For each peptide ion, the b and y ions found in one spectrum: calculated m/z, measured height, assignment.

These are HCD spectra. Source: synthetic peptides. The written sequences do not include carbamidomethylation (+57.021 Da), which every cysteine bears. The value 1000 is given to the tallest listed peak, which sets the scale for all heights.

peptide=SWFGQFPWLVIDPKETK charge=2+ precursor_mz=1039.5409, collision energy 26
1325.746 <1000> = y_11
602.351 <630> = y_5
1472.815 <270> = y_12
902.985 <190> = y_15++
929.530 <190> = y_8
274.119 <180> = b_2
753.336 <160> = b_6
717.378 <140> = y_6
830.462 <120> = y_7
606.267 <90> = b_5
1476.731 <90> = b_12
1657.895 <90> = y_14
829.451 <80> = y_14++
1042.614 <80> = y_9
1149.552 <80> = b_9
1248.620 <80> = b_10
1228.694 <60> = y_10
421.187 <50> = b_3
1361.704 <50> = b_11
736.911 <40> = y_12++
1830.921 <30> = b_15
147.113 <20> = y_1

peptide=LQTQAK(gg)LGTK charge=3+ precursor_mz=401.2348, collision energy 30
418.266 <1000> = y_4
305.182 <830> = y_3
731.441 <600> = y_6
242.150 <520> = b_2
147.113 <320> = y_1
660.404 <280> = y_5
248.160 <210> = y_2
480.777 <120> = y_8++
542.293 <110> = b_5
343.198 <80> = b_3
859.500 <80> = y_7
471.256 <70> = b_4
366.224 <50> = y_6++
430.253 <30> = y_7++
784.431 <30> = b_6
960.547 <30> = y_8
330.706 <20> = y_5++
528.296 <20> = b_9++
209.637 <10> = y_4++

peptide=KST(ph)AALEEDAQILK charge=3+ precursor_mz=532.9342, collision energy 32
539.223 <1000> = b_5
687.404 <880> = y_6
816.446 <780> = y_7
652.307 <740> = b_6
572.377 <470> = y_5
147.113 <460> = y_1
260.197 <330> = y_2
781.349 <320> = b_7
373.281 <310> = y_3
945.489 <230> = y_8
501.340 <160> = y_4
1025.419 <120> = b_9
513.213 <60> = b_9++
1096.456 <60> = b_10

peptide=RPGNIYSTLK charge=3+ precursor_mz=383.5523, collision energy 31
425.226 <1000> = b_4
448.277 <420> = y_4
538.310 <260> = b_5
611.340 <240> = y_5
147.113 <180> = y_1
260.197 <170> = y_2
254.161 <130> = b_2
311.183 <120> = b_3
361.245 <100> = y_3
306.174 <50> = y_5++
213.116 <20> = b_4++
701.373 <20> = b_6
724.424 <10> = y_6
889.453 <10> = b_8

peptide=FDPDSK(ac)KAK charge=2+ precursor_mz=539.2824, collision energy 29
408.235 <1000> = y_7++
815.462 <340> = y_7
263.103 <130> = b_2
465.748 <100> = y_8++
603.382 <80> = y_5
718.409 <60> = y_6
147.113 <40> = y_1
930.489 <30> = y_8
346.245 <20> = y_3
931.452 <20> = b_8

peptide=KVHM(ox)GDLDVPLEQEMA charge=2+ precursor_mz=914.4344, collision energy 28
1011.493 <1000> = b_9
804.390 <830> = b_14++
817.376 <620> = y_7
739.869 <390> = b_13++
675.840 <270> = b_12++
912.424 <260> = b_8
869.911 <250> = b_15++
554.776 <210> = b_10++
221.095 <150> = y_2
611.318 <140> = b_11++
1221.630 <120> = b_11
1350.672 <120> = b_12
478.197 <110> = y_4
506.250 <100> = b_9++
365.230 <80> = b_3
569.286 <60> = b_5
797.397 <60> = b_7
916.444 <60> = y_8
350.138 <50> = y_3
512.265 <40> = b_4
607.239 <40> = y_5
228.171 <30> = b_2
720.323 <30> = y_6
456.716 <20> = b_8++